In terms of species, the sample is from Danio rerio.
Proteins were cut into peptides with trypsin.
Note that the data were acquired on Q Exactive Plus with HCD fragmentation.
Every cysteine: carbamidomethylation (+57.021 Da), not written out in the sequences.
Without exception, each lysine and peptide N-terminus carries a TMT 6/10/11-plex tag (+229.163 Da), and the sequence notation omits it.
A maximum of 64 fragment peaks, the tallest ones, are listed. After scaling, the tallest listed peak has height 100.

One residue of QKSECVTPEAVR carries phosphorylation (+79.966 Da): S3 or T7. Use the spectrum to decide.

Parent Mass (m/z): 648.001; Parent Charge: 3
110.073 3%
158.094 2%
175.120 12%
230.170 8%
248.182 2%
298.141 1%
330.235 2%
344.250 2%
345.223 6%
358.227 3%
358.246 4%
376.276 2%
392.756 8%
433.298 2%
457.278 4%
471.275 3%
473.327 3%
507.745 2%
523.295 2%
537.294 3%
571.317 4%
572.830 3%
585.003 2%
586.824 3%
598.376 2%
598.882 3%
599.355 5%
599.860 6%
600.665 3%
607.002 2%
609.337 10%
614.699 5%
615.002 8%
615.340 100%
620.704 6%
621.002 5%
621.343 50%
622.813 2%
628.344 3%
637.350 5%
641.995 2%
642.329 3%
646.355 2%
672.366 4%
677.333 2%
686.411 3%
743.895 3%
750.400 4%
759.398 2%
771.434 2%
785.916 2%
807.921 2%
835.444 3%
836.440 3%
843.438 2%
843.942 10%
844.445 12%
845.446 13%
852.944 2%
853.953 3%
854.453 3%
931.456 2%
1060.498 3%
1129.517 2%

So it is S3: QKS[+79.9663]ECVTPEAVR. Modification at S3 explains y6 at 672.366, y7 at 771.434 and y9 at 1060.498; modification at T7 does not.

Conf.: high
Annotated peaks:
158.09 → y1-NH3
175.12 → y1
230.17 → cleaved tag
298.14 → internal PEA
330.24 → a1
345.22 → y3
358.23 → b1
358.25 → b2++
392.76 → b3-H3PO4++
457.28 → b4-H3PO4++
537.29 → b5-H3PO4++
571.32 → y5
586.82 → b6-H3PO4++
615.34 → parent-H3PO4+++
637.35 → b7-H3PO4++
642.00 → parent-H2O+++
642.33 → parent-H2O+++ isotope
672.37 → y6
677.33 → b7-H2O++
743.90 → y11-H3PO4++
750.40 → b9-H3PO4++
771.43 → y7
785.92 → b10-H3PO4++
835.44 → b11-H3PO4++
931.46 → y8
1060.50 → y9
1129.52 → y10-H3PO4